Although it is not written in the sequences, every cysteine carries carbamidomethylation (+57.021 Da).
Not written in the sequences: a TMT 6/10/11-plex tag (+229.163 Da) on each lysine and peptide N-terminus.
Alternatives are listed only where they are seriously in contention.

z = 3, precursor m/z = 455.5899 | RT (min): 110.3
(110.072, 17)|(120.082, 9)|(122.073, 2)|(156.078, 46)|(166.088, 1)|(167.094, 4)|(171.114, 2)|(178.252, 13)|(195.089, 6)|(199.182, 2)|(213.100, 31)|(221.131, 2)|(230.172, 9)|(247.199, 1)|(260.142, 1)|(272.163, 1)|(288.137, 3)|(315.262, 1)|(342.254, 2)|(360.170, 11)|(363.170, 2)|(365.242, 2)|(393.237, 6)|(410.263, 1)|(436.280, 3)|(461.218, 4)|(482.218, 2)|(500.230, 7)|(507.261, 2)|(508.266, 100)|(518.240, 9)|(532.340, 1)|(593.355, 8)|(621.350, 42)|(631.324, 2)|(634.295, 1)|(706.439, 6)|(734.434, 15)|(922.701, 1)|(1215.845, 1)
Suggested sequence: YDLLIGTFGH, secure, 99%
PTMs: only the fixed ones
Chemical formula: C62[13C]4H98N13[15N]O17
Monoisotopic mass: 1363.7339 Da
Precursor neutral mass: 1363.748 Da
Explained peaks:
m/z 508.266: b2
m/z 156.078: y1
m/z 621.350: b3
m/z 213.100: y2
m/z 110.072: imm(H)
m/z 734.434: b4
m/z 360.170: y3
m/z 120.082: imm(F)
m/z 518.240: y5
m/z 230.172: tag ion
m/z 593.355: a3
m/z 500.230: y5-H2O
m/z 393.237: b1
m/z 195.089: y2-H2O
m/z 706.439: a4
m/z 461.218: y4
m/z 631.324: y6
m/z 363.170: int(GTFG)
m/z 171.114: int(IG)
m/z 365.242: a1
m/z 272.163: int(IGT)

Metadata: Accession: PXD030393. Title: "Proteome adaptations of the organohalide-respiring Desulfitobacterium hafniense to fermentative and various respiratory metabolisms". Sample species: Desulfitobacterium hafniense DCB-2. Protease used: trypsin. These are HCD spectra acquired on Orbitrap Fusion Lumos.